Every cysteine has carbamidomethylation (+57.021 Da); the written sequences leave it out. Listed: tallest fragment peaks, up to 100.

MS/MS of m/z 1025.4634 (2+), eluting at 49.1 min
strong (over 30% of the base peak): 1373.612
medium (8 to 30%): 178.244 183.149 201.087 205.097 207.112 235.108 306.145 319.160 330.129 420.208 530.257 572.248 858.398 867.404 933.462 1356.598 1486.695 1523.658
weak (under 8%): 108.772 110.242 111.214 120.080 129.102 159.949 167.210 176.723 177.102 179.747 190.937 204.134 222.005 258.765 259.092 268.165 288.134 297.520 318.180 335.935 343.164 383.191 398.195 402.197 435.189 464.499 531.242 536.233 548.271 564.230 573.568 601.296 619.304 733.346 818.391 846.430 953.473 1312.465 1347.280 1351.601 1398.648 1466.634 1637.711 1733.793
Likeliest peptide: ESFAEIDADFFCLQETK (60%)
Assigned peaks:
1373.612	y11
1356.598	y11-NH3
306.145	int(SFA)
1486.695	y12
435.189	b4
536.233	a5
564.230	b5
120.080	Imm-F
288.134	int(SFA-H2O)
129.102	y1-H2O

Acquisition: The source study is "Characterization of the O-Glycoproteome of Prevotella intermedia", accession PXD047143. Source organism: Prevotella intermedia ATCC 25611 = DSM 20706. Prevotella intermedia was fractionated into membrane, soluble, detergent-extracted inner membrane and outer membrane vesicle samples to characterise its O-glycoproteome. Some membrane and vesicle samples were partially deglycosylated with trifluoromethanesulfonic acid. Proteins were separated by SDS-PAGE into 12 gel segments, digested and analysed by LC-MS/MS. Sample conditions: strain: ATCC 25611. Protein cleavage by trypsin. Measured on Orbitrap Fusion Lumos.